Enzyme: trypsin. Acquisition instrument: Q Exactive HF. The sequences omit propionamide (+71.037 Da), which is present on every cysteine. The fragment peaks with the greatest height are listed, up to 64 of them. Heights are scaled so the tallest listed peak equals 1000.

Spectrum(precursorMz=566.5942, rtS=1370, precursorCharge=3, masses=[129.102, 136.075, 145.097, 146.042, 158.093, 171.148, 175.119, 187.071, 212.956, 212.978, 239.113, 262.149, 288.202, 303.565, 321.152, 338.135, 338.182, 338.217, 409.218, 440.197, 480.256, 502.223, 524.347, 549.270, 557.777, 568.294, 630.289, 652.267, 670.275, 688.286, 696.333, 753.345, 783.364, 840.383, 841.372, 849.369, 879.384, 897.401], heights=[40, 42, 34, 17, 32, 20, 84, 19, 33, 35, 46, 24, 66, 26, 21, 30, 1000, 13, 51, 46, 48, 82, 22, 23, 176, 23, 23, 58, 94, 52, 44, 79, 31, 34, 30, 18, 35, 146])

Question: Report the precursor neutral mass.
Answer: It comes to 1696.761 Da, via (m/z − 1.00728) × 3.

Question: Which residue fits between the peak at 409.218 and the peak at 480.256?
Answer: The difference is 71.038, which corresponds to alanine (A), residue mass 71.037.

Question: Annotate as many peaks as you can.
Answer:
- 175.119: y1 +R
- 262.149: y2 +S
- 409.218: y3 +F
- 480.256: y4 +A
- 696.333: y6 +ES
- 753.345: y7 +G
- 840.383: y8 +S
- 897.401: y9 +G
- 549.270: y11^2 +SI
- 239.113: b2 +TH
- 688.286: b7
- 158.093: y1-17
- 879.384: y9-18
- 440.197: y9-18^2
- 670.275: b7-18
- 783.364: b8-18

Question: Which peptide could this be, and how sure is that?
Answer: THSTSSSIGSGESAFSR
Probability correct: 99%

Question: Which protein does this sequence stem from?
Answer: Protein NDRG3 (NDRG3, A7MB28), residues 329 to 345.

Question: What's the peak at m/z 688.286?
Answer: m/z 688.286: b7, the first 7 residues (THSTSSS), charge 1+.